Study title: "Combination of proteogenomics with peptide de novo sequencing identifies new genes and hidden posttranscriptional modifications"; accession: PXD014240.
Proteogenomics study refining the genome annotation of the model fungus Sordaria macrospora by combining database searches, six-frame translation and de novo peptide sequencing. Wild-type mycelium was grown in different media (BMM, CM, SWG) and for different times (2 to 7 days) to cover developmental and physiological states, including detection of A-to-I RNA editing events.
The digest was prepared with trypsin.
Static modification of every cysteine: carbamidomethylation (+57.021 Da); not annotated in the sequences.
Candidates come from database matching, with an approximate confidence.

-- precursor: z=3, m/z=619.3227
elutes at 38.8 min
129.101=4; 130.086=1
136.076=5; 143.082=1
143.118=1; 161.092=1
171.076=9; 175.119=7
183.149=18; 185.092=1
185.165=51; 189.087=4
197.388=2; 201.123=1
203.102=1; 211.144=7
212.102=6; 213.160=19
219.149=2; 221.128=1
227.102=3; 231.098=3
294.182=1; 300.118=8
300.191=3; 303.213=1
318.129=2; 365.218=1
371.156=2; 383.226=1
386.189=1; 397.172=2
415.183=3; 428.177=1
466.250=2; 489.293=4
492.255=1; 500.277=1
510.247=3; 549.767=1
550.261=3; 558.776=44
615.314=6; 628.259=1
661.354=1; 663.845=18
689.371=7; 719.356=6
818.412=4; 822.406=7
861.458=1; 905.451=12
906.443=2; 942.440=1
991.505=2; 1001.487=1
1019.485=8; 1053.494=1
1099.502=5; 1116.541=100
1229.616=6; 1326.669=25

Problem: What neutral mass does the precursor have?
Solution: Neutral mass = 3 × (m/z − 1.00728) = 1854.946 Da.

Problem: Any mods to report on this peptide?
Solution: No modifications to list.

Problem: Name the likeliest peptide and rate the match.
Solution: VISTEPLPNSEAEWKR
Certainty: very high, 99%

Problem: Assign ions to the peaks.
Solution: 161.092 (ST-CO internal) | 171.076 (ST-H2O internal) | 175.119 (y1) | 183.149 (PL-CO internal) | 185.165 (a2) | 189.087 (ST internal) | 201.123 (IS internal) | 203.102 (TE-CO internal) | 211.144 (PL internal) | 212.102 (PN internal) | 213.160 (b2) | 227.102 (EP internal) | 231.098 (TE internal) | 300.118 (STE-H2O internal) | 300.191 (b3) | 303.213 (y2) | 318.129 (STE internal) | 383.226 (b4-H2O) | 415.183 (STEP internal) | 428.177 (PNSE internal) | 489.293 (y3) | 510.247 (y8++) | 549.767 (y9-H2O++) | 550.261 (y9-NH3++) | 558.776 (y9++) | 615.314 (y10++) | 628.259 (PNSEAE internal) | 663.845 (y11++) | 689.371 (y5) | 719.356 (y12-H2O++) | 818.412 (y6) | 822.406 (y14++) | 905.451 (y7) | 1001.487 (y8-H2O) | 1019.485 (y8) | 1099.502 (y9-NH3) | 1116.541 (y9) | 1229.616 (y10) | 1326.669 (y11)

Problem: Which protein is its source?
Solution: Nudix hydrolase domain-containing protein (SMACR_01238, A0A8S8ZIQ3), residues 8 to 23.

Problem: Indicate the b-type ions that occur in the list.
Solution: b2 and b3.

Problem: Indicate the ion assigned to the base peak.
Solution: Peak at m/z 1116.541, assigned y9: the last 9 residues (PNSEAEWKR), charge 1+.